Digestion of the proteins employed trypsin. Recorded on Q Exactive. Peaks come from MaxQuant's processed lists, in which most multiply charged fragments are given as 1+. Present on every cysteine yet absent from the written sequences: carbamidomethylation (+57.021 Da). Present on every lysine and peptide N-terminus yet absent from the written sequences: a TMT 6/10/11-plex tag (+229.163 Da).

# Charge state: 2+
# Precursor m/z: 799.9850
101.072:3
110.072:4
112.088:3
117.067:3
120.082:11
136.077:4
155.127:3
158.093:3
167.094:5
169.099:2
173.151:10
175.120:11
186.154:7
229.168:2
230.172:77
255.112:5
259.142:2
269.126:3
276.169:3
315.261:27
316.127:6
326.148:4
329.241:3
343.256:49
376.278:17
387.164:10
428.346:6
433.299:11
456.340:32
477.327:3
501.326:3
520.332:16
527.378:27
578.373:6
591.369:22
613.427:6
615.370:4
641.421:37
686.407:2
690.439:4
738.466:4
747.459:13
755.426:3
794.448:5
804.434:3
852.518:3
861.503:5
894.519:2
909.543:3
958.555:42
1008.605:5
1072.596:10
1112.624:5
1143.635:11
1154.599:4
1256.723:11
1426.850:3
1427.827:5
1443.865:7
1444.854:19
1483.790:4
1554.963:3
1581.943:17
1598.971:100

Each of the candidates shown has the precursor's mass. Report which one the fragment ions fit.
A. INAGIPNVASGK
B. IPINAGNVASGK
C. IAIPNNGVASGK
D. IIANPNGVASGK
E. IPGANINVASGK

It's D: IIANPNGVASGK. Matched ions (b and y): 9 for A, 11 for B, 15 for C, 18 for D and 9 for E.

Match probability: 99%
Ion assignments:
- 230.17: whole tag
- 269.13: PNG internal
- 315.26: a1
- 326.15: NPN internal
- 343.26: b1
- 376.28: y1
- 428.35: a2
- 433.30: y2
- 456.34: b2
- 520.33: y3
- 527.38: b3
- 591.37: y4
- 613.43: a4
- 641.42: b4
- 690.44: y5
- 747.46: y6
- 852.52: b6
- 861.50: y7
- 909.54: b7
- 958.56: y8
- 1008.61: b8
- 1072.60: y9
- 1143.64: y10
- 1256.72: y11
- 1598.97: parent